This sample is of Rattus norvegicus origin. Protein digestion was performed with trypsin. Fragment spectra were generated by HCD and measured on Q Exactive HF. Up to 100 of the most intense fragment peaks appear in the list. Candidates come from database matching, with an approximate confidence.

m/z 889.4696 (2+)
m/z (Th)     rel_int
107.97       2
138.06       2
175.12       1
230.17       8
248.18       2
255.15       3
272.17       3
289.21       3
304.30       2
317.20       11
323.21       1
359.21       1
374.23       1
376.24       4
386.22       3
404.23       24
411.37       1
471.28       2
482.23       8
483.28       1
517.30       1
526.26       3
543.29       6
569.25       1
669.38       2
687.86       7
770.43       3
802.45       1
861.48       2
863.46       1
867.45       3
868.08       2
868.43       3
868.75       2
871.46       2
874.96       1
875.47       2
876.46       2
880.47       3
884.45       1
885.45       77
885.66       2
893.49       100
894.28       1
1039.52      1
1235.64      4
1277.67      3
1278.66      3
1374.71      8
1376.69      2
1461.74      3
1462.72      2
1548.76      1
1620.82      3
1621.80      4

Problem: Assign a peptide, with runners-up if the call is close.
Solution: [+229.1629]-SSPPATDPGPVPSSPR
Probability correct: 0.99
Next best: none found

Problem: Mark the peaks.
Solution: y1+ 175.12; whole tag 230.17; y2-NH3+ 255.15; y2+ 272.17; a1+ 289.21; b1+ 317.20; y3+ 359.21; a2+ 376.24; b2-H2O+ 386.22; b2+ 404.23; int PPATD 482.23; y5-NH3+ 526.26; y5+ 543.29; b5+ 669.38; y14++ 687.86; b6+ 770.43; b7-H2O+ 867.45; y9-H2O+ 875.47; y9-NH3+ 876.46; precursor-H2O++ 880.47; b7+ 885.45; y9+ 893.49; b9+ 1039.52; b11+ 1235.64; y14+ 1374.71; y15+ 1461.74